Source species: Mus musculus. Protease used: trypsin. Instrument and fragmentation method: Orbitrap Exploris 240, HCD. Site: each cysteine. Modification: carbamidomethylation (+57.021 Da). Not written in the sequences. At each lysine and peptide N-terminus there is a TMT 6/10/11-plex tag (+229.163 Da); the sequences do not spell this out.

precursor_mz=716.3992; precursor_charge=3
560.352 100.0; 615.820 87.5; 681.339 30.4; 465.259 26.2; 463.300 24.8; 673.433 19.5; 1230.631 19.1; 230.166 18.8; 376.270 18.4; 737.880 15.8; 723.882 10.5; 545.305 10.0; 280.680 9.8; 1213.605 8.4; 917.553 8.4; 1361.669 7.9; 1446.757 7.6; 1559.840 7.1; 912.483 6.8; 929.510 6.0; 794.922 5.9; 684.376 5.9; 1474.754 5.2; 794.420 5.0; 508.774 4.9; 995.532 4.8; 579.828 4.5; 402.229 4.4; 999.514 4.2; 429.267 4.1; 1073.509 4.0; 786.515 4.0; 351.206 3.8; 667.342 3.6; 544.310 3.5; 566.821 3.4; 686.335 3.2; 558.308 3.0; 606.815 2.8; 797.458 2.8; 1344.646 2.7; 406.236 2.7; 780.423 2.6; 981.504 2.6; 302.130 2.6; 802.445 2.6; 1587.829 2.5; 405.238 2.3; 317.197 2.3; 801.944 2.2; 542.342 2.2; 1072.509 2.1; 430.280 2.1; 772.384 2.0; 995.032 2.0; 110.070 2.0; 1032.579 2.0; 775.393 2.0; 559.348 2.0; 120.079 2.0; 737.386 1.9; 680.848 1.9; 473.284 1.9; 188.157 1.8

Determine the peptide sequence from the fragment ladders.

The precursor sits at m/z 716.3992 with charge 3+, so the neutral mass is 2146.176 Da.

Starting from water plus a proton (19.018), the y series reads from the C-terminus:
y1 376.270: +357.252 = K(+229.16)
y2 463.300: +87.030 = S
y3 560.352: +97.052 = P
y4 673.433: +113.081 = L/I
y5 786.515: +113.082 = L/I
y6 917.553: +131.038 = M
y7 1032.579: +115.026 = D
Final y -> MH+: 1114.60 = a gap, left open

The b series is read from the N-terminus and starts from a proton (1.007):
b1 317.197: +316.190 = S with the terminal +229.16
b2 430.280: +113.083 = L/I
b3 545.305: +115.025 = D
b? 929.510: +384.205 = a gap, left open
b? 1230.631: +301.121 = a gap that could be D + W
b? 1361.669: +131.038 = M
b? 1474.754: +113.085 = L/I
b? 1587.829: +113.075 = L/I
Remainder from the last b ion to MH+ minus water: 541.34 = a gap, left open

The complement of y 1032.579 lies 186.10 from b 929.510: a gap that could be S + V

Result: SLD[384.205][186.10]DMLLPSK, incomplete where a mass is shown. Mass does not tell L from I, so L stands for either.

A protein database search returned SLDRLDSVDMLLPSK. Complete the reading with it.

- RLD: calculated 384.212, observed 384.205
- SV: calculated 186.100, observed 186.10
Total: 2146.207 Da calculated, 2146.176 Da from the precursor.

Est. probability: 99%
Labelled peaks: 230.166 is tag ion, 280.680 is y3++, 302.130 is internal DSV, 317.197 is b1, 351.206 is b4++, 376.270 is y1, 430.280 is b2, 463.300 is y2, 465.259 is b6++, 508.774 is b7++, 542.342 is y3-H2O, 545.305 is b3, 558.308 is b8++, 560.352 is y3, 606.815 is b9-H2O++, 615.820 is b9++, 673.433 is y4, 681.339 is b10++, 684.376 is b4-NH3, 737.880 is b11++, 786.515 is y5, 794.420 is b12++, 794.922 is b12++ isotope, 797.458 is b5-NH3, 801.944 is y12++, 802.445 is y12++ isotope, 912.483 is b6-NH3, 917.553 is y6, 929.510 is b6, 999.514 is b7-NH3, 1032.579 is y7, 1213.605 is b9-NH3, 1230.631 is b9, 1344.646 is b10-NH3, 1361.669 is b10, 1446.757 is a11, 1474.754 is b11, 1559.840 is a12, 1587.829 is b12